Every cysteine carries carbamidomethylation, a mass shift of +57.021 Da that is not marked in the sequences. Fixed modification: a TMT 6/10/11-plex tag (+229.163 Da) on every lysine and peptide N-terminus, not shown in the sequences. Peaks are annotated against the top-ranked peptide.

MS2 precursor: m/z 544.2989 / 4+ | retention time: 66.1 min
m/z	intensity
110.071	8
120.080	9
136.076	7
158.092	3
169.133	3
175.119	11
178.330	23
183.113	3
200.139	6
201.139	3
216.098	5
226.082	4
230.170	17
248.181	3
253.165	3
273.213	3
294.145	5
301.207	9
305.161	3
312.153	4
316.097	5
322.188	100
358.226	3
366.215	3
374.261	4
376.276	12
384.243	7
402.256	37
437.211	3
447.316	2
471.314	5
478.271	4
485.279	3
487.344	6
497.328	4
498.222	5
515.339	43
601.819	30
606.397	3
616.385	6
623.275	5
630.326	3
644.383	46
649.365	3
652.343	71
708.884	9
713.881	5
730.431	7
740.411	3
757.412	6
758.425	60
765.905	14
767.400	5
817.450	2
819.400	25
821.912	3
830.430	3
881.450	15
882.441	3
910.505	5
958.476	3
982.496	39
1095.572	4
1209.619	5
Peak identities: immonium F 120.080, y1-NH3 158.092, y1 175.119, internal TN 216.098, whole tag 230.170, a1 273.213, b1 301.207, y2-NH3 305.161, y2 322.188, a2 374.261, b2-H2O 384.243, b2 402.256, y3 437.211, internal TNLR 485.279, a3 487.344, b3-H2O 497.328, internal PVGED 498.222, b3 515.339, y10++ 601.819, a4 616.385, y5 623.275, b4 644.383, y11++ 652.343, y12++ 708.884, a5 730.431, b5-H2O 740.411, b5 758.425, y13++ 765.905, y7 819.400, y14-NH3++ 821.912, y14++ 830.430, y8-NH3 958.476
Ranked matches:
- ATLENITNLRPVGEDFR (confidence 99%)
Mods: only the fixed ones | Elemental formula: C92[13C]4H157N26[15N]O30 | Precursor mass error: -1.3 ppm | Intensity explained: 73% | Bond coverage: 12 of 16 | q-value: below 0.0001 | Taxon: Homo sapiens

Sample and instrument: In terms of species, the sample is from Homo sapiens. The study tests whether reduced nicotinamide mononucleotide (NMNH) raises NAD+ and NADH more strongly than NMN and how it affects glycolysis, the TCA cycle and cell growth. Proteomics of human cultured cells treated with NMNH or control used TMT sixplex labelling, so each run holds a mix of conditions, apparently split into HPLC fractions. Cleaved with trypsin. The fragmentation method was HCD, and the measurements were made on Orbitrap Fusion Lumos.